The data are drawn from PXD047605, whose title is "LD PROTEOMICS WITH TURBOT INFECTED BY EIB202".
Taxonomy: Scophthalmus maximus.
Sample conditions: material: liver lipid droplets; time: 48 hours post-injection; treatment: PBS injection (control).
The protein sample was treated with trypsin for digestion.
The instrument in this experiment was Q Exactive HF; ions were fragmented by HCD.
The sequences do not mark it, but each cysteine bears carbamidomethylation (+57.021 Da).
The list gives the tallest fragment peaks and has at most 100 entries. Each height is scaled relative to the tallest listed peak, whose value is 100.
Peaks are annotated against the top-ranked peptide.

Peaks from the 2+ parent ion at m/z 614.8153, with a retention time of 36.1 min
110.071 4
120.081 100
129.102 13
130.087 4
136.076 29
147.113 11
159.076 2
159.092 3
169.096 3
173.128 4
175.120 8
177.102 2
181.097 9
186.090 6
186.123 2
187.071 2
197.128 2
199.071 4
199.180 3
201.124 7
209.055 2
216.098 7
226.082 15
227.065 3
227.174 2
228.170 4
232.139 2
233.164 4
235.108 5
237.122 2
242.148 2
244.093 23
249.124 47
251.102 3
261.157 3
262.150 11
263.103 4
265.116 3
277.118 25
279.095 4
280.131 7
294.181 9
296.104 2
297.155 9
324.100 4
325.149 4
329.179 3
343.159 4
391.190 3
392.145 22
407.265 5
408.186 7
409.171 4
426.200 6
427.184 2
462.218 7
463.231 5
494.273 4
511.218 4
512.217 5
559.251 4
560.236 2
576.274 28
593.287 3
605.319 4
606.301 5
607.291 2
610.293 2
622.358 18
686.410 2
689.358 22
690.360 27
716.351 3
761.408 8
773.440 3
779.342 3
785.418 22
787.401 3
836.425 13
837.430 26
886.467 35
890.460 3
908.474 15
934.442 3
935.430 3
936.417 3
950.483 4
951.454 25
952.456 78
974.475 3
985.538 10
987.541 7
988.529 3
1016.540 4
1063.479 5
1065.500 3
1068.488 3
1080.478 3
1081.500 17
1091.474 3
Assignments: 147.113 is y1 | 294.181 is y2 | 407.265 is y3 | 622.358 is y5 | 785.418 is y6 | 886.467 is y7 | 985.538 is y8 | 244.093 is b2 | 343.159 is b3 | 129.102 is y1-H2O | 130.087 is y1-NH3 | 226.082 is b2-H2O | 227.065 is b2-NH3 | 325.149 is b3-H2O | 426.200 is b4-H2O | 427.184 is b4-NH3 | 216.098 is a2 | 606.301 is prec-NH3^2 | 329.179 is int. SQL | 120.081 is F immonium | 136.076 is Y immonium
Putative peptide: ENVTYSQLFK [high]
Calculated mass: 1227.6136 Da | Cleavages seen: 7 of 9 | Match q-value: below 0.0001 | Residues whose order the peaks leave open: E1-N2, S6-Q7
Likely interfering peptide: FEDFLNAESR, 2+, precursor 614.28. Ions: 175.120 is y1 | 262.150 is y2 | 277.118 is b2 | 392.145 is b3 | 576.274 is y5 | 689.358 is y6 | 836.425 is y7 | 951.454 is y8